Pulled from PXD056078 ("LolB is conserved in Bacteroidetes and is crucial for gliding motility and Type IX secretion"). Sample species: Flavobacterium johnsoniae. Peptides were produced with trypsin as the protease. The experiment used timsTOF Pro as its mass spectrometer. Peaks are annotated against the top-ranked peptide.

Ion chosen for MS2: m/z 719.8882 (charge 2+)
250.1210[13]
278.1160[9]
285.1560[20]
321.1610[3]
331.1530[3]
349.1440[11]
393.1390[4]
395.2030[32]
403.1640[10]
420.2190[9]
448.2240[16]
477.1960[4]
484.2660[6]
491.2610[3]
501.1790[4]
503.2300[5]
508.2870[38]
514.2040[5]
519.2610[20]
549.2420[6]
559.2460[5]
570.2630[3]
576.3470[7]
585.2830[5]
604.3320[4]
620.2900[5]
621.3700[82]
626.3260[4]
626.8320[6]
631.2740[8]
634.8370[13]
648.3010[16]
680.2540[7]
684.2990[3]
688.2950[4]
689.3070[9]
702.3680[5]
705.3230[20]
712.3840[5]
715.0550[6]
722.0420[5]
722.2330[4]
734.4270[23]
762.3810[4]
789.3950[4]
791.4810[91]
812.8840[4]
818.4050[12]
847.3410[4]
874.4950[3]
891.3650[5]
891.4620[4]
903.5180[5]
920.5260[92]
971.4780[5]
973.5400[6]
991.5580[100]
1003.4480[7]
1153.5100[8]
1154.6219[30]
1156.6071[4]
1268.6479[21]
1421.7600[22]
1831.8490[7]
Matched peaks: 395.2030 y(3) +GYR, 508.2870 y(4) +I, 621.3700 y(5) +L, 791.4810 y(7) +GI, 920.5260 y(8) +E, 991.5580 y(9) +A, 1154.6219 y(10) +Y, 1268.6479 y(11) +N, 634.8370 y(11)++, 285.1560 b(3) +AVN, 448.2240 b(4) +Y, 519.2610 b(5) +A, 648.3010 b(6) +E, 705.3230 b(7) +G, 818.4050 b(8) +I, 321.1610 y(2)-NH3, 491.2610 y(4)-NH3, 973.5400 y(9)-H2O, 626.3260 y(11)-NH3++, 631.2740 b(6)-NH3, 688.2950 b(7)-NH3, 250.1210 internal NY-CO, 278.1160 internal NY
Plausible peptides: {"AVNYAEGILIGYR": "99%"}
Mods: none
Molecular formula: C66H103N17O19
Calculated mass: 1437.7616 Da
Matched intensity: 72%
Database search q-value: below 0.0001
Protein: Beta-glucosidase (SAMN05444388_10933, A0A1M5RWC7)
Protein positions: 595-607
Observed mass: 1437.762 Da